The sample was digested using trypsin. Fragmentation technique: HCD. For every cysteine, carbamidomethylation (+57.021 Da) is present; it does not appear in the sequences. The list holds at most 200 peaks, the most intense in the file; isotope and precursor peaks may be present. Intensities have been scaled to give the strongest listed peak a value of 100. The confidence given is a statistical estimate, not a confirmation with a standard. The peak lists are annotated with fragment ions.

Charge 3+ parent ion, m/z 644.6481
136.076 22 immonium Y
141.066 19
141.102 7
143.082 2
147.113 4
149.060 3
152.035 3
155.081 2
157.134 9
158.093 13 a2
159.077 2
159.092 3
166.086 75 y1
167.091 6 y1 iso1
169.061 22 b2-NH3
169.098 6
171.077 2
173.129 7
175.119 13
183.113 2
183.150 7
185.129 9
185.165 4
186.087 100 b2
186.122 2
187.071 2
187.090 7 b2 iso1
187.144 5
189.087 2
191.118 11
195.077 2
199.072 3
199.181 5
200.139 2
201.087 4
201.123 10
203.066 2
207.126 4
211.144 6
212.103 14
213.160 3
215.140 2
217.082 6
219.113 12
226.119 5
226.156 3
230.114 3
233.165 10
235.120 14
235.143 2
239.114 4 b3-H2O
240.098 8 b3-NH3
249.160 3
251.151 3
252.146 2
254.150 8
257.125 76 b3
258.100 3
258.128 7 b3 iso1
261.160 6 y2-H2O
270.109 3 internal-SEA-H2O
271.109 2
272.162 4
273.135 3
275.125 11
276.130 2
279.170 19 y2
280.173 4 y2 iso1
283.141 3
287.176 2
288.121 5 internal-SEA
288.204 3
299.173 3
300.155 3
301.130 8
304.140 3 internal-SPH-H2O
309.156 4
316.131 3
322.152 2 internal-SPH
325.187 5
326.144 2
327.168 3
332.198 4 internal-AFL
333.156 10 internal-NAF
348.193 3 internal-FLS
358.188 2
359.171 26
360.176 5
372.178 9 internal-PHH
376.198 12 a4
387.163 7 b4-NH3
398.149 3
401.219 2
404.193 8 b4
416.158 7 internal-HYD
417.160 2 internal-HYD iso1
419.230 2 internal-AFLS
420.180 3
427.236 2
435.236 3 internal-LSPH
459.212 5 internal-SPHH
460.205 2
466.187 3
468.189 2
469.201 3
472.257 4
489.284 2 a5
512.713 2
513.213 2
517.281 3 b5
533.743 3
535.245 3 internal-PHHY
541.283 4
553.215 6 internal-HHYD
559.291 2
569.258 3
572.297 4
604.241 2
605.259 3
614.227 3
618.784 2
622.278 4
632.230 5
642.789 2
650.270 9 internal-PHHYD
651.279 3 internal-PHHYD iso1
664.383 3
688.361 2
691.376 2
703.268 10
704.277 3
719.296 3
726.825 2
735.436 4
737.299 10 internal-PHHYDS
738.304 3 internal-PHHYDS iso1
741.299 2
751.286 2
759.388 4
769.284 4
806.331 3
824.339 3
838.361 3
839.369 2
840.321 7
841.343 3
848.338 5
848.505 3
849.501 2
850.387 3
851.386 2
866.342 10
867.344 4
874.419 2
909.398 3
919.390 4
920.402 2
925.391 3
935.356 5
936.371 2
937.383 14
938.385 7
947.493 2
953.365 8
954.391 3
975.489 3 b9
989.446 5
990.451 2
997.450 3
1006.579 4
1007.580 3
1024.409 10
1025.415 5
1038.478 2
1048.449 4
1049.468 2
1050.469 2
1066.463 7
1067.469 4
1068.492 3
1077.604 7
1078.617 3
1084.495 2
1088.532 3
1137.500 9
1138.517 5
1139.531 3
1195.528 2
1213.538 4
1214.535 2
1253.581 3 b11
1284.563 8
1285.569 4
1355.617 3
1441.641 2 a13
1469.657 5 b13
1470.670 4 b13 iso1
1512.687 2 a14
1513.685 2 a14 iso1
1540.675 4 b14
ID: ANAFLSPHHYDSEAILF
P(correct): 0.99
PTMs: none; Mass error: +0.6 ppm; Backbone bonds with an ion: 10 of 16; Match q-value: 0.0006; Precursor neutral mass: 1930.922 Da; Termini: one end was not made by the enzyme; Order not shown by the fragments: A1-N2, S6-H9, Y10-D11, S12-E13